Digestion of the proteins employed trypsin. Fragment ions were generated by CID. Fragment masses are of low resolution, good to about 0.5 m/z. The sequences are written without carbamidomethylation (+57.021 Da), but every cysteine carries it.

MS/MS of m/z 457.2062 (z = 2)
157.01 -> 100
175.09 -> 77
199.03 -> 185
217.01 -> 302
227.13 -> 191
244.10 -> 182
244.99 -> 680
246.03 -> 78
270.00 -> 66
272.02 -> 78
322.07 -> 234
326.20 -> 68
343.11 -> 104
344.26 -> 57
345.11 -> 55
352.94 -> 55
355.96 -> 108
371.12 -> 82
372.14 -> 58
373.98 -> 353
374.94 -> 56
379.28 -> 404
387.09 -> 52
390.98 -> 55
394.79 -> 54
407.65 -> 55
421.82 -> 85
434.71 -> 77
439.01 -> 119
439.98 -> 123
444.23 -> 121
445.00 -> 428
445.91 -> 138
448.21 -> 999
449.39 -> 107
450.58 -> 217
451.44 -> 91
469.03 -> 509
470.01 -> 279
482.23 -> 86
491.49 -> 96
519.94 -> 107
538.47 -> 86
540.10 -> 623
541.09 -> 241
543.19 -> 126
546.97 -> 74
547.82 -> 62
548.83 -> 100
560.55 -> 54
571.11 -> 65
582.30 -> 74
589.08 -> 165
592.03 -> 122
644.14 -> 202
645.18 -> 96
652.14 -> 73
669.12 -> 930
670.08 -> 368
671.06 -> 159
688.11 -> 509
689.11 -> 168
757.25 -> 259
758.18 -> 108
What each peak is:
  175.09 y1+ +R
  322.07 y2+ +F
  469.03 y3+ +F
  540.10 y4+ +A
  669.12 y5+ +E
  244.99 b2+ +DE
  373.98 b3+ +E
  445.00 b4+ +A
  592.03 b5+ +F
  157.01 y1-H2O+
  652.14 y5-NH3+
  355.96 b3-H2O+
  217.01 a2+
  448.21 precursor-H2O++
  374.94 b3+ M+1
  445.91 b4+ M+1
  541.09 y4+ M+1
  670.08 y5+ M+1
Suggested sequence: DEEAFFR, probability 98%
Mods: none | Monoisotopic mass: 912.3977 Da | Precursor error: +0.1 ppm | Matched intensity: 53% | Backbone bonds with an ion: 5 of 6 | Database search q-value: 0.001 | Observed mass: 912.398 Da | Order not fixed by the main ion series: D1-E2